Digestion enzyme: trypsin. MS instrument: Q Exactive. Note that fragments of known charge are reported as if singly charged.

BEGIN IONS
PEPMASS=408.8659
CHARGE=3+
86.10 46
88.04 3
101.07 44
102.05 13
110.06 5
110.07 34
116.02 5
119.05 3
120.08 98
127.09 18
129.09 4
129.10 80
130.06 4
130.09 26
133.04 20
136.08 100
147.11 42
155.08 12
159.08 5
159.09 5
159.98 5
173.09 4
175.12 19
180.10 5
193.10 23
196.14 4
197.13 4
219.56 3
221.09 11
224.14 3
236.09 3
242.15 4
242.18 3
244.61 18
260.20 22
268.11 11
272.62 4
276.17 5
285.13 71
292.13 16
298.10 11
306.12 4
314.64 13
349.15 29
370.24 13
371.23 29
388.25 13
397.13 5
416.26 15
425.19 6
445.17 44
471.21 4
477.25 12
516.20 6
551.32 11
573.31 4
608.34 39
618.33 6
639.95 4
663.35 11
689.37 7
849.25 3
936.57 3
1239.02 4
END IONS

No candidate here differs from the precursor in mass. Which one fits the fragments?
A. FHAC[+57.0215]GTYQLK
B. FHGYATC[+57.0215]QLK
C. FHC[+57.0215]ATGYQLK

C fits best. b and y ions matched in the spectrum: 6 for A, 4 for B and 8 for C.

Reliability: very strong, 99%
Peak labels:
- 86.10: Imm-L/I
- 101.07: Imm-Q
- 110.07: Imm-H
- 120.08: Imm-F
- 129.10: y1-H2O
- 130.09: y1-NH3
- 133.04: Imm-C(cam)
- 136.08: Imm-Y
- 147.11: y1
- 155.08: internal AT-H2O
- 159.08: internal TG
- 173.09: internal AT
- 193.10: internal GY-CO
- 221.09: internal GY
- 242.15: internal QL
- 242.18: y2-H2O
- 260.20: y2
- 285.13: b2
- 292.13: internal YQ
- 298.10: internal HC[+57.0215]
- 349.15: internal GYQ
- 370.24: y3-H2O
- 371.23: y3-NH3
- 388.25: y3
- 445.17: b3
- 516.20: b4
- 551.32: y4
- 608.34: y5